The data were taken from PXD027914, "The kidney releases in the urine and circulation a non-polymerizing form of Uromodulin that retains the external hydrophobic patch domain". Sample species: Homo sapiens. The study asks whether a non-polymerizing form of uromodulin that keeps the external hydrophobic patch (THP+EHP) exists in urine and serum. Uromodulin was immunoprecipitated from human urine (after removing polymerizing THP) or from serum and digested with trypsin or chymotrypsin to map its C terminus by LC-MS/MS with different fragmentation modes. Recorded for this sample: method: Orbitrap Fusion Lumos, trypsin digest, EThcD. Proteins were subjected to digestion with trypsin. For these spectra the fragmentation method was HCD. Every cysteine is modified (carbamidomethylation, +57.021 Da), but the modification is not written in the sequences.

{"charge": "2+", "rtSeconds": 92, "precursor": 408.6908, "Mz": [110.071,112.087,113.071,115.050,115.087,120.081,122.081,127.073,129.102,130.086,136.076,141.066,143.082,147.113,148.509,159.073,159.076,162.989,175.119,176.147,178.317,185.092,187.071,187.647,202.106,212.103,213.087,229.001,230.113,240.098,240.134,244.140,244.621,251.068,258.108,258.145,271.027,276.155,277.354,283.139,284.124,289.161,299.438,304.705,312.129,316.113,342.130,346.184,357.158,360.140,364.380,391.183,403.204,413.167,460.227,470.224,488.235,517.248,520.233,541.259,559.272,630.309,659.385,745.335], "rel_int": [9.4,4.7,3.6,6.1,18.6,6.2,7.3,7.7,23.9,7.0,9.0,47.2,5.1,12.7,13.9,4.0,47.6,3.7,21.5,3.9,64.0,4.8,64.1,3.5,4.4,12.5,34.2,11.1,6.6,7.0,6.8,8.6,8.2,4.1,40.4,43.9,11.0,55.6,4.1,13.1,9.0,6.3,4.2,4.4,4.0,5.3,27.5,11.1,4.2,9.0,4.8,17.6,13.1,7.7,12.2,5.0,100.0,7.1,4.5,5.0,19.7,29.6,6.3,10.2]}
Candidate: ADAAPDEK
Reliability: near certain
PTMs: none
Precursor mass error: +1.1 ppm
Explained intensity: 62%
Bond coverage: 7 of 7
Protein: Polymeric immunoglobulin receptor (PIGR, P01833)
Residues: 578-585
Residues the ladder does not order: none
Peaks accounted for: 115.087 internal-AA-CO, 129.102 y1-H2O, 130.086 y1-NH3, 143.082 internal-AA, 147.113 y1, 159.076 a2, 185.092 internal-PD-CO, 187.071 b2, 213.087 internal-PD, 230.113 a3, 240.098 b3-H2O, 240.134 internal-AAP, 244.621 y4^2+, 258.108 b3, 258.145 y2-H2O, 276.155 y2, 284.124 internal-APD, 342.130 internal-PDE, 391.183 y3, 413.167 internal-APDE, 470.224 y4-H2O, 488.235 y4, 541.259 y5-H2O, 559.272 y5, 630.309 y6, 745.335 y7